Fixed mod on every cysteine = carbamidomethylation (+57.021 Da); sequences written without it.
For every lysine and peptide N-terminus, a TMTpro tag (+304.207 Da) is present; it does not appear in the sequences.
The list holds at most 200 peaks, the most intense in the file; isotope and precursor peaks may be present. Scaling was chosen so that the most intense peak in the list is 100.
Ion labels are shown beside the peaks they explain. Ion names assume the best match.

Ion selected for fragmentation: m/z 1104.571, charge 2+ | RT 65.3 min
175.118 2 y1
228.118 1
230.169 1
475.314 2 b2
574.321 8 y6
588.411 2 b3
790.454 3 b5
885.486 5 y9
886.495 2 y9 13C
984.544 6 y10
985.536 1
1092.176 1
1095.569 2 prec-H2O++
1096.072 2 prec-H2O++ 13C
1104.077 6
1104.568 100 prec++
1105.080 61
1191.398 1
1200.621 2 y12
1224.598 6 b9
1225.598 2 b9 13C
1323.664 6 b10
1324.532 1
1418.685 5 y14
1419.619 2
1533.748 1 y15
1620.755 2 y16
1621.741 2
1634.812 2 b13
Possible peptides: {"GLLSDSMTDVPVDTGVAAR": "99%"}
Theoretical neutral mass: 2207.1428 Da | Explained intensity: 68% | Bonds covered: 9 of 18 | Protein match: Tumor protein D54 (TPD52L2, O43399) | Residues the ladder does not order: G1-L2, S6-M7, T8-D9, P11-D13, T14-A18

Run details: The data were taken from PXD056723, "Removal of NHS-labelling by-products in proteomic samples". Species listed for the study: Homo sapiens and Bos taurus. Experimental condition: strain: Expi293; material: cell line tryptic peptides; treatment: Tris quench. Proteins were subjected to digestion with trypsin. The fragmentation method was HCD, and the measurements were made on Orbitrap Ascend.